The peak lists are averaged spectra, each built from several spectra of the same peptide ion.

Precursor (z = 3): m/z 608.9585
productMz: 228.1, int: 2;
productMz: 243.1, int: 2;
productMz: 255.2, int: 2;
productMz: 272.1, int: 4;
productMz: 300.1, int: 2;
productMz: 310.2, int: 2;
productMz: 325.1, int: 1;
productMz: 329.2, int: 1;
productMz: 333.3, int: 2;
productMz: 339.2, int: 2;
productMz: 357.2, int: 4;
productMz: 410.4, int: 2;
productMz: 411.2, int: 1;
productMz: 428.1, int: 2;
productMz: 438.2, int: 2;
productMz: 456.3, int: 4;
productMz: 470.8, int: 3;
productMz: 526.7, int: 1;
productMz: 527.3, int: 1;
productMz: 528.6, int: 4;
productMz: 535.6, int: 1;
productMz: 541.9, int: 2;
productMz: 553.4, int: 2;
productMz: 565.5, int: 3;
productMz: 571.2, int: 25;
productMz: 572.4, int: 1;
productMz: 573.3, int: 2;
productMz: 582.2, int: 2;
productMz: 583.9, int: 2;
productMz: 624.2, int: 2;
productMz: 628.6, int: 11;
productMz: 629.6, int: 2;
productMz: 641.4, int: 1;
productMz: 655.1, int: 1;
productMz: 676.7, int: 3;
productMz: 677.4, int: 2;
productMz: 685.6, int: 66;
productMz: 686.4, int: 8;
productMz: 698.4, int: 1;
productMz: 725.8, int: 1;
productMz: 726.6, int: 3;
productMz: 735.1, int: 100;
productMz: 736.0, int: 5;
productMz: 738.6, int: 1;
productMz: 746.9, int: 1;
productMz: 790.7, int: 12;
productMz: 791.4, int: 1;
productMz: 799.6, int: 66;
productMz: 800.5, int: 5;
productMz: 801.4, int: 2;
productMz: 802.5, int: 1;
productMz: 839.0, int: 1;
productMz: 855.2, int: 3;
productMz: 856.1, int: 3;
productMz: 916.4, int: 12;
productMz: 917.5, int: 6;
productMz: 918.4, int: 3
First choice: GGLEVNAEDLEHLDADK (prob. 99%)
Calculated monoisotopic mass: 1823.8537 Da
Bonds covered: 7 of 16
From protein: Eukaryotic translation initiation factor 3 subunit A (tif32, O74760)
Peaks accounted for:
productMz: 228.1, int: 2, assignment: b3;
productMz: 243.1, int: 2, assignment: unassigned;
productMz: 255.2, int: 2, assignment: unassigned;
productMz: 272.1, int: 4, assignment: unassigned;
productMz: 300.1, int: 2, assignment: unassigned;
productMz: 310.2, int: 2, assignment: unassigned;
productMz: 325.1, int: 1, assignment: unassigned;
productMz: 329.2, int: 1, assignment: unassigned;
productMz: 333.3, int: 2, assignment: unassigned;
productMz: 339.2, int: 2, assignment: unassigned;
productMz: 357.2, int: 4, assignment: b4;
productMz: 410.4, int: 2, assignment: unassigned;
productMz: 411.2, int: 1, assignment: unassigned;
productMz: 428.1, int: 2, assignment: unassigned;
productMz: 438.2, int: 2, assignment: unassigned;
productMz: 456.3, int: 4, assignment: b5;
productMz: 470.8, int: 3, assignment: y8++;
productMz: 526.7, int: 1, assignment: unassigned;
productMz: 527.3, int: 1, assignment: unassigned;
productMz: 528.6, int: 4, assignment: y9++;
productMz: 535.6, int: 1, assignment: unassigned;
productMz: 541.9, int: 2, assignment: unassigned;
productMz: 553.4, int: 2, assignment: unassigned;
productMz: 565.5, int: 3, assignment: unassigned;
productMz: 571.2, int: 25, assignment: y15+++;
productMz: 572.4, int: 1, assignment: unassigned;
productMz: 573.3, int: 2, assignment: unassigned;
productMz: 582.2, int: 2, assignment: unassigned;
productMz: 583.9, int: 2, assignment: unassigned;
productMz: 624.2, int: 2, assignment: unassigned;
productMz: 628.6, int: 11, assignment: y11++;
productMz: 629.6, int: 2, assignment: unassigned;
productMz: 641.4, int: 1, assignment: unassigned;
productMz: 655.1, int: 1, assignment: unassigned;
productMz: 676.7, int: 3, assignment: unassigned;
productMz: 677.4, int: 2, assignment: unassigned;
productMz: 685.6, int: 66, assignment: y12++;
productMz: 686.4, int: 8, assignment: unassigned;
productMz: 698.4, int: 1, assignment: unassigned;
productMz: 725.8, int: 1, assignment: unassigned;
productMz: 726.6, int: 3, assignment: unassigned;
productMz: 735.1, int: 100, assignment: y13++;
productMz: 736.0, int: 5, assignment: unassigned;
productMz: 738.6, int: 1, assignment: unassigned;
productMz: 746.9, int: 1, assignment: unassigned;
productMz: 790.7, int: 12, assignment: y14-H2O++ or y14-NH3++;
productMz: 791.4, int: 1, assignment: unassigned;
productMz: 799.6, int: 66, assignment: y14++;
productMz: 800.5, int: 5, assignment: unassigned;
productMz: 801.4, int: 2, assignment: unassigned;
productMz: 802.5, int: 1, assignment: unassigned;
productMz: 839.0, int: 1, assignment: unassigned;
productMz: 855.2, int: 3, assignment: unassigned;
productMz: 856.1, int: 3, assignment: y15++;
productMz: 916.4, int: 12, assignment: unassigned;
productMz: 917.5, int: 6, assignment: unassigned;
productMz: 918.4, int: 3, assignment: unassigned

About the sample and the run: Sample organism: Schizosaccharomyces pombe. For these spectra the fragmentation method was CID. The fragment scans are low resolution (about ±0.5 m/z).